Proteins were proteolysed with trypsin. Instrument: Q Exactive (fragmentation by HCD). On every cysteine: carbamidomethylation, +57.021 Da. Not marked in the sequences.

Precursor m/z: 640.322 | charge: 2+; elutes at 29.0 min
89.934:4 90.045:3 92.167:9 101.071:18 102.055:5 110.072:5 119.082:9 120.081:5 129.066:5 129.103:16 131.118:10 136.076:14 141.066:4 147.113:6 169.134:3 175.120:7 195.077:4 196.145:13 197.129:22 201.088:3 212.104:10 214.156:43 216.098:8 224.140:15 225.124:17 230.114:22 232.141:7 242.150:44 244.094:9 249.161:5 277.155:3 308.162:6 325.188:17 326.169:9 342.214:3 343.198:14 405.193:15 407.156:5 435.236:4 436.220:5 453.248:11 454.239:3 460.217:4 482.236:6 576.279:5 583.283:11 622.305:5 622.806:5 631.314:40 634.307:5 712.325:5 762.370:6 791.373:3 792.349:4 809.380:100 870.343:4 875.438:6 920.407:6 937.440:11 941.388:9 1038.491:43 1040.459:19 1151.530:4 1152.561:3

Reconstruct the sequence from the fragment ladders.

The precursor appears at m/z 640.322 with charge 2+; its neutral mass is 1278.629 Da.

For the y series, read from the C-terminus and start from water plus a proton (19.018):
y1 175.120: +156.102 = R
y2 232.141: +57.021 = G
y4 482.236: +250.095 = perhaps S + Y (order unknown)
y5 583.283: +101.047 = T
y6 712.325: +129.042 = E
y7 809.380: +97.055 = P
y8 937.440: +128.060 = Q
y9 1038.491: +101.051 = T
MH+ - last y ion: 241.15 = perhaps L/I + Q (order unknown)

Start at 1.007 (a proton) and follow the b series from the N-terminus:
b2 242.150: +241.143 = perhaps L/I + Q (order unknown)
b3 343.198: +101.048 = T

Result: (241.143 Da)TQPET(250.095 Da)GR, incomplete where a mass is shown.

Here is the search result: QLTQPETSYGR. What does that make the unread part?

The gap of 241.143 is QL, calculated 241.143.
The gap of 250.095 is SY, calculated 250.095.
The peptide's calculated mass is 1278.620 Da.

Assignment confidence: 99%
Marked peaks: 175.120 is y1; 232.141 is y2; 482.236 is y4; 583.283 is y5; 712.325 is y6; 809.380 is y7; 405.193 is y7 2+; 937.440 is y8; 1038.491 is y9; 242.150 is b2; 343.198 is b3; 791.373 is y7-H2O; 792.349 is y7-NH3; 920.407 is y8-NH3; 460.217 is y8-H2O 2+; 224.140 is b2-H2O; 225.124 is b2-NH3; 325.188 is b3-H2O; 326.169 is b3-NH3; 453.248 is b4-H2O; 101.071 is a1; 214.156 is a2; 631.314 is p-H2O 2+; 212.104 is internal TQ-H2O; 230.114 is internal TQ; 102.055 is imm(E); 136.076 is imm(Y)